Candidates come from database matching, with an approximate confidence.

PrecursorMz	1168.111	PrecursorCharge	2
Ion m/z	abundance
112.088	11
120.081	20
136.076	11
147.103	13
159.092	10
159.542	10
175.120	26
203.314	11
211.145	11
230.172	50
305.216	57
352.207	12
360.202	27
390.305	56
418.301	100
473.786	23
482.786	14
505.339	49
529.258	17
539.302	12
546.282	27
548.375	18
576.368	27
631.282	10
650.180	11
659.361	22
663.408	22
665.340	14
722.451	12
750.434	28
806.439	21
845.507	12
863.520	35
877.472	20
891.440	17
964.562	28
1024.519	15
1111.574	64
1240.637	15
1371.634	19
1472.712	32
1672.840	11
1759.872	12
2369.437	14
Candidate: (tmtpro)-LSASSLTMESFAFLWAGGR
Conf.: near certain, 99%
Mods: a TMTpro tag on the N-terminus; Formula: C100[13C]7H164N24[15N]2O30S; Calculated mass: 2334.2003 Da; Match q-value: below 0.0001; Protein: Heterogeneous nuclear ribonucleoprotein U (Hnrnpu, Q8VEK3); Protein positions: 282-300; Order not fixed by the main ion series: A16-G18
Fragment assignments:
- immonium R-NH3, 112.09
- immonium F, 120.08
- immonium W, 159.09
- y1, 175.12
- cleaved tag, 305.22
- y4, 360.20
- a1, 390.31
- b1, 418.30
- b2, 505.34
- y5-NH3, 529.26
- y5, 546.28
- a3, 548.38
- b3, 576.37
- y6, 659.36
- b4, 663.41
- b5, 750.43
- y7, 806.44
- b6-H2O, 845.51
- b6, 863.52
- y8, 877.47
- b7, 964.56
- y9, 1024.52
- y10, 1111.57
- y11, 1240.64
- y12, 1371.63
- y13, 1472.71
- y15, 1672.84
- y16, 1759.87

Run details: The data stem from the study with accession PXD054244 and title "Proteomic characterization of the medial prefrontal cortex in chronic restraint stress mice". The sample derives from Mus musculus. Recorded for this sample: material: medial prefrontal cortex. The digesting enzyme was trypsin. The mass spectrometer was Orbitrap Fusion Lumos.